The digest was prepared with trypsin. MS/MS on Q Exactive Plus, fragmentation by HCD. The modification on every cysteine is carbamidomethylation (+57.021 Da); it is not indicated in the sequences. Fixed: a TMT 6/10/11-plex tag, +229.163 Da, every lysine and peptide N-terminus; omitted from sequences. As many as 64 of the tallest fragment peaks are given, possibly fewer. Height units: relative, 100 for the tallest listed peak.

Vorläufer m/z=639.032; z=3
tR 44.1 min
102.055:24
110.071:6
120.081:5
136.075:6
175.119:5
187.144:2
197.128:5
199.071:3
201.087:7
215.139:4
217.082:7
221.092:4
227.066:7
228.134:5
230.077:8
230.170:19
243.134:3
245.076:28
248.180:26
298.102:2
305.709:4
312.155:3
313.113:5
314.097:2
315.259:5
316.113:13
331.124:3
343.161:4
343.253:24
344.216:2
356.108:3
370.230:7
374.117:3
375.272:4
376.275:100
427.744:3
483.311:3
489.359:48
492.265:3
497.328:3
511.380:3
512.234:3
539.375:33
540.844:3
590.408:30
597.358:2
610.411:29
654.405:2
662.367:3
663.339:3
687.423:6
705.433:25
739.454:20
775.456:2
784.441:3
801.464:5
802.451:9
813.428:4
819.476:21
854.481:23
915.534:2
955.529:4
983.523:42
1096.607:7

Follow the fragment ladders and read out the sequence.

Precursor at m/z 639.032 and 3+, hence neutral mass 1914.074 Da.

Reading from the C-terminal end, the y series starts at water plus a proton (19.018):
y1 376.275: +357.257 = K(+229.16)
y2 489.359: +113.084 = L/I
y3 590.408: +101.049 = T
y4 705.433: +115.025 = D
y5 819.476: +114.043 = N
Gap between the last y ion and the whole peptide (MH+): 1095.61 = a stretch of undetermined residues

b-ion series, N-terminus onward, starting at 1.007 (a proton):
b1 343.253: +342.246 = L/I with the terminal +229.16
b3 539.375: +196.122 = a mass that would fit P + V
b4 610.411: +71.036 = A
b5 739.454: +129.043 = E
b6 854.481: +115.027 = D
b7 983.523: +129.042 = E
b8 1096.607: +113.084 = L/I

These steps get as far as L[gap 196.122]AEDELNDTLK, leaving the gaps open. L = Leu or Ile.

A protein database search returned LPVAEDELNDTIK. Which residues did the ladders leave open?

PV weighs 196.121, for the gap of 196.122.
The peptide's calculated mass is 1914.072 Da.

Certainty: 0.99
Interpreted peaks:
mz,ion
376.275,y1+
489.359,y2+
590.408,y3+
705.433,y4+
819.476,y5+
343.253,b1+
539.375,b3+
610.411,b4+
739.454,b5+
854.481,b6+
983.523,b7+
1096.607,b8+
687.423,y4-H2O+
344.216,y4-H2O++
801.464,y5-H2O+
802.451,y5-NH3+
915.534,y6-NH3+
315.259,a1+
511.380,a3+
955.529,a7+
187.144,internal-TI-CO
197.128,internal-PV
199.071,internal-DT-H2O
201.087,internal-AE
215.139,internal-TI
217.082,internal-DT
227.066,internal-ED-H2O
228.134,internal-LN
230.077,internal-ND
243.134,internal-EL
245.076,internal-ED
298.102,internal-AED-H2O
313.113,internal-NDT-H2O
316.113,internal-AED
331.124,internal-NDT
343.161,internal-LND
356.108,internal-EDE-H2O
374.117,internal-EDE
512.234,internal-PVAED
102.055,immonium E
230.170,whole tag